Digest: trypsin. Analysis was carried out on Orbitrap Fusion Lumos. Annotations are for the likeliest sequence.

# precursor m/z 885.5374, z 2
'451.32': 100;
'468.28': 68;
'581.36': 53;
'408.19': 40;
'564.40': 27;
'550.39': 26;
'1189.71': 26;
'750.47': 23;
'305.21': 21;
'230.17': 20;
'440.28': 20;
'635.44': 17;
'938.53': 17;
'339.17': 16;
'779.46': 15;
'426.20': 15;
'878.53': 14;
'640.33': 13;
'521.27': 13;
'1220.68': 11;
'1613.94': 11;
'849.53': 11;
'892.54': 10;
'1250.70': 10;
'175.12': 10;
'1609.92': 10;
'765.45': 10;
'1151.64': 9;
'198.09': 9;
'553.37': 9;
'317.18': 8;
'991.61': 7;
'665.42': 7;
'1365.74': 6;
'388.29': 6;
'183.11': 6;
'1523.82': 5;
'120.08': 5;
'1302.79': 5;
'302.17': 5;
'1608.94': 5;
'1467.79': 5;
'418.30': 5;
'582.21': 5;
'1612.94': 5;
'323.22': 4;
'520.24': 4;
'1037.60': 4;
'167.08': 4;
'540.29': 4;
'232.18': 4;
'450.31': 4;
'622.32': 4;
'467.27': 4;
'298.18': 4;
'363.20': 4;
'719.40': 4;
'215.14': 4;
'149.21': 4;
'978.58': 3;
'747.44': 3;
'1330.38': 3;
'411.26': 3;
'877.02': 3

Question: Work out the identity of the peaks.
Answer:
- y1, 451.32
- y2, 550.39
- y3, 665.42
- y4, 779.46
- y5, 892.54
- y8, 1189.71
- y9, 1302.79
- b1, 468.28
- b2, 581.36
- b4, 765.45
- b5, 878.53
- b6, 991.61
- b8, 1220.68
- b4-H2O, 747.44
- a1, 440.28
- a2, 553.37
- p-NH3²⁺, 877.02
- internal LPS, 298.18
- internal LPSI, 411.26
- internal PSIIND, 640.33
- intact tag, 305.21

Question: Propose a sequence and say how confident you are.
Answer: [TMTpro]-YLPSIINDVK[TMTpro] (prob. 0.90)